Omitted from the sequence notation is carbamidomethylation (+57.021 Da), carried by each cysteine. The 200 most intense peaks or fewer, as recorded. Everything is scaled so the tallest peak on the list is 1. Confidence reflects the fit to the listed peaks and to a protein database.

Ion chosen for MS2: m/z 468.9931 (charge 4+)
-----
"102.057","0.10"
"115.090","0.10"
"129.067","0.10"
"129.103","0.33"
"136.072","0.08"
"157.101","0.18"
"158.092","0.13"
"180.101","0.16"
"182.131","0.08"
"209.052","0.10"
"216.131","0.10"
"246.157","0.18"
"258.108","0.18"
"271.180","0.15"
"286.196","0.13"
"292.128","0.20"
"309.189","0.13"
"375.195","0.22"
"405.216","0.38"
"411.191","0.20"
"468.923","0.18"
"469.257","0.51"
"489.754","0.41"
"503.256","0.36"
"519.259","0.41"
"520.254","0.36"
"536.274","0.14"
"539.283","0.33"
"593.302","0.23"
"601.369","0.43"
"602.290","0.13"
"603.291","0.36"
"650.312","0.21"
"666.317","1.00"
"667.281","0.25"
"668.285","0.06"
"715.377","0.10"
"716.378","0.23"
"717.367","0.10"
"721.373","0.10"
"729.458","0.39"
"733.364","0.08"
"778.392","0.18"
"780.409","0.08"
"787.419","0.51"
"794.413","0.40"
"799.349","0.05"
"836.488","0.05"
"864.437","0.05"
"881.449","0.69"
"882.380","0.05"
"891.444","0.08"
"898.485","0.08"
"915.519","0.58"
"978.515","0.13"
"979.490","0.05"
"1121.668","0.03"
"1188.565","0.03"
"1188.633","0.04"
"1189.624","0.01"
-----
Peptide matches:
#1 EQKPAGGQVPSKYQEAR (99%)
PTMs: none
Molecular formula: C80H129N25O27
Theoretical neutral mass: 1871.9490 Da
Precursor mass error: -3.0 ppm
Explained intensity: 38%
Bond coverage: 9 of 16
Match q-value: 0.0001
Precursor neutral mass: 1871.943 Da
Residues whose order the peaks leave open: E1-Q2, K3-Q8, A16-R17
Annotated peaks:
ion	m/z
y5	666.32
y7	881.45
y8++	489.75
y6	794.41
y4	503.26
y9++	539.28
b6-H2O	593.30
y3	375.20
b7-H2O	650.31
b8-H2O	778.39
y2	246.16
b2	258.11
b5-H2O	536.27
y1-NH3	158.09
y8	978.52
y7-NH3	864.44

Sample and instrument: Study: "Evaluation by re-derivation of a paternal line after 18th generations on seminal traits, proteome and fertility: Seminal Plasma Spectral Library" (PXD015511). Derived from Oryctolagus cuniculus. Sample details: strain: paternal line R; material: seminal plasma; extract: 1D SDS-PAGE gel slices, in-gel trypsin digest. Digestion: trypsin. MS instrument: TripleTOF 5600.